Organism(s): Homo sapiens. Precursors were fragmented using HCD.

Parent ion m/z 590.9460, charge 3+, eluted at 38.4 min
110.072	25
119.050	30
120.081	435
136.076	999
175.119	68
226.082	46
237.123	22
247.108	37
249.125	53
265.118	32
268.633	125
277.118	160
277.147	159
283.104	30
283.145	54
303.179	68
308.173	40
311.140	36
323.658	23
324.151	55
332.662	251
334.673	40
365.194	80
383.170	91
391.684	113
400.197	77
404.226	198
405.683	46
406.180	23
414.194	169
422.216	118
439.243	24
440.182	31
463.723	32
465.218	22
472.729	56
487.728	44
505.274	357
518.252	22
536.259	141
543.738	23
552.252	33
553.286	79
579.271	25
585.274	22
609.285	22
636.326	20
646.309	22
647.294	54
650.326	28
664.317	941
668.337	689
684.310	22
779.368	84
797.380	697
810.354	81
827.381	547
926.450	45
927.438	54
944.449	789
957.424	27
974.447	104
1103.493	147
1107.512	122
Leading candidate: HGLGGNQYFEYTTQR, very strong, 99%
Modifications: none | Chemical formula: C78H111N23O25 | Monoisotopic mass: 1769.8121 Da | Precursor error: +2.3 ppm | Taxon: Homo sapiens | Neutral mass: 1769.816 Da | Residues whose order the peaks leave open: H1-L3
Labelled peaks:
Imm-H: 110.072
Imm-F: 120.081
Imm-Y: 136.076
y1: 175.119
int(YT-CO): 237.123
int(YT-H2O): 247.108
int(FE-CO): 249.125
int(YT): 265.118
b6 2+: 268.633
int(FE): 277.118
int(YF-CO): 283.145
y2: 303.179
b3: 308.173
int(YF): 311.140
b7-H2O 2+: 323.658
b7-NH3 2+: 324.151
b7 2+: 332.662
y5 2+: 334.673
b4: 365.194
y3: 404.226
b8-NH3 2+: 405.683
b8 2+: 414.194
b5: 422.216
int(YFE): 440.182
y7-H2O 2+: 463.723
y7 2+: 472.729
b9 2+: 487.728
y4: 505.274
b6-H2O: 518.252
b6: 536.259
b10-NH3 2+: 543.738
b10 2+: 552.252
precursor-NH3 3+: 585.274
y9-H2O 2+: 609.285
a7: 636.326
b7-H2O: 646.309
b7-NH3: 647.294
y5-H2O: 650.326
b7: 664.317
y5: 668.337
b12 2+: 684.310
y6-H2O: 779.368
y6: 797.380
b8-NH3: 810.354
b8: 827.381
y7: 944.449
b9-NH3: 957.424
b9: 974.447
b10: 1103.493
y8: 1107.512